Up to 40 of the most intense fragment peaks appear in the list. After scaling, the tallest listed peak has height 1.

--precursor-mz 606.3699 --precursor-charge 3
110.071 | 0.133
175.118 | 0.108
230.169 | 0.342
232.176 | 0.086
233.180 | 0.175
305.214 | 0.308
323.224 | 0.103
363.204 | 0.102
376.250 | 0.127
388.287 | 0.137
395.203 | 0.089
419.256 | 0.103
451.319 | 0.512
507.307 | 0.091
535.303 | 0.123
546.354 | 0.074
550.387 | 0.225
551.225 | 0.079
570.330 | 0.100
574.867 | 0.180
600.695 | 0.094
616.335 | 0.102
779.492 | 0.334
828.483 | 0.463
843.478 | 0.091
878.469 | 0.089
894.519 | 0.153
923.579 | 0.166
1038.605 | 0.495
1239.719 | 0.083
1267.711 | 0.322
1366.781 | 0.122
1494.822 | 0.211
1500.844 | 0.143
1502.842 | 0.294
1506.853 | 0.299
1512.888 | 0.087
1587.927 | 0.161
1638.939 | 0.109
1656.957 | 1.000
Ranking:
* [TMTpro]-AK[TMTpro]DDTQVK[TMTpro], probability 99%
Modifications: a TMTpro tag on the N-terminus, a TMTpro tag on K2 and a TMTpro tag on K8
Molecular formula: C61[13C]21H140N14[15N]6O24
Mass error: +0.1 ppm
Backbone bonds with an ion: 6 of 7
Fragment annotation: 451.319 is y1 | 1038.605 is b4 | 779.492 is y4 | 1267.711 is b6 | 305.214 is intact tag | 550.387 is y2 | 923.579 is b3 | 894.519 is y5 | 376.250 is b1 | 1366.781 is b7 | 570.330 is b5 2+ | 600.695 is parent-NH3 3+ | 1239.719 is a6

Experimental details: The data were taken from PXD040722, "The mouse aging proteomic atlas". The sample was prepared from Mus musculus. The sample: strain: C57BL/6J; genotype: wild type; mixed in run: ages 6, 15, 24 and 30 months. enzyme=trypsin. Spectra were acquired on Orbitrap Fusion Lumos.